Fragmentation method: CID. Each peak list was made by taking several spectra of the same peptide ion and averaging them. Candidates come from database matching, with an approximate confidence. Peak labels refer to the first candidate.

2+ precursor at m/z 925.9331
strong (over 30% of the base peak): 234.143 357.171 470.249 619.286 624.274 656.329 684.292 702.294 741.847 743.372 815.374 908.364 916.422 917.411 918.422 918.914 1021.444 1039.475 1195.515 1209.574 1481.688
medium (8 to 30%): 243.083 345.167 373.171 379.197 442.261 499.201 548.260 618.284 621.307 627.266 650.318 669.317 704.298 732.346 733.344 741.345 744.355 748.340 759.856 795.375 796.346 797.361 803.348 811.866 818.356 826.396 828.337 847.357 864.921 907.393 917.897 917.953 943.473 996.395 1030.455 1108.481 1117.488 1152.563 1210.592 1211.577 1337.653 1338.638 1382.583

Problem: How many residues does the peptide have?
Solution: 16 residues.

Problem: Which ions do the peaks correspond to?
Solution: 234.143 = y2, 548.260 = y5, 619.286 = y6, 748.340 = y7, 908.364 = y8, 1021.444 = y9, 1108.481 = y10, 1195.515 = y11, 811.866 = y14(2+), 357.171 = b3, 470.249 = b4, 656.329 = b5, 743.372 = b6, 943.473 = b8, 803.348 = y14-NH3(2+), 442.261 = a4, 917.411 = p-NH3(2+), 917.897 = p-NH3(2+) isotope

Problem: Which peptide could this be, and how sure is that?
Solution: {"LDQIWSSIC(cam)EAQADSK": "99%"}